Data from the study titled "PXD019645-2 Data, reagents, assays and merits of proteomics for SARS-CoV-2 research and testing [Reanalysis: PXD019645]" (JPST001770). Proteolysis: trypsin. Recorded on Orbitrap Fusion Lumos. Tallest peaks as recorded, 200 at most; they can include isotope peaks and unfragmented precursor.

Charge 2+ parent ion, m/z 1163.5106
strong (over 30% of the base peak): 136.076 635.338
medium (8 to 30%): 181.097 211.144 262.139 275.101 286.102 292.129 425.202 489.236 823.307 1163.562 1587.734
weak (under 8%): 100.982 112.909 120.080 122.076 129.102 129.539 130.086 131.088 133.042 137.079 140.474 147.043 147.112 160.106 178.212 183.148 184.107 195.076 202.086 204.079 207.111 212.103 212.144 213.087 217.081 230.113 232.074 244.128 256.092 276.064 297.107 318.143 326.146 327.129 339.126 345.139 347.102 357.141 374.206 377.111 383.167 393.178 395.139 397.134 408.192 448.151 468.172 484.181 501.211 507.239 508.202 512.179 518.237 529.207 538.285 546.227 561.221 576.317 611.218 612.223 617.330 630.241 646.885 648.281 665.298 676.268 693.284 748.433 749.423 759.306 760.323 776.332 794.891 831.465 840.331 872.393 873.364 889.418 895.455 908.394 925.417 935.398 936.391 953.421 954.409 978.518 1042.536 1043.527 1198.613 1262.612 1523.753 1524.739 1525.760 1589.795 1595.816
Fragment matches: y(1) +K = 147.112, y(2) +D = 262.139, y(3) +Y = 425.202, y(4) +L = 538.285, y(5) +P = 635.338, y(7) +M(ox)I = 895.455, y(8) +F = 1042.536, y(10) +GY = 1262.612, y(13) +PNN = 1587.734, b(2) +YQ = 292.129, b(3) +T = 393.178, b(4) +D = 508.202, y(1)-H2O = 129.102, y(1)-NH3 = 130.086, y(2)-H2O = 244.128, y(5)-H2O = 617.330, y(7)-CH4SO = 831.465, y(10)-CH4SO = 1198.613, y(13)-CH4SO = 1523.753, b(2)-NH3 = 275.101, internal IP-CO = 183.148, internal PN-CO = 184.107, internal C(cam)A-CO = 204.079, internal IP = 211.144, internal PN = 212.103, internal TD = 217.081, internal QT = 230.113, internal C(cam)A = 232.074, internal DC(cam) = 276.064, internal PNN = 326.146, internal QTD-H2O = 327.129, internal QTD = 345.139, internal DC(cam)A = 347.102, internal PLY = 374.206, internal TDC(cam) = 377.111, internal PNNG = 383.167, internal FM(ox)I = 408.192, internal TDC(cam)A = 448.151, internal PLYD = 489.236, internal PNNGY = 546.227, imm F = 120.080, imm C(cam) = 133.042, imm Y = 136.076, imm Y 13C = 137.079, internal IP 13C = 212.144
Suggested sequence: YQTDC(cam)APNNGYFM(ox)IPLYDK, probability 99%
Mods: carbamidomethylation on C5 and oxidation on M13
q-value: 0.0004
Precursor neutral mass: 2325.007 Da
Order not shown by the fragments: Y1-Q2, C5-A6, P7-N9, G10-Y11, M13-I14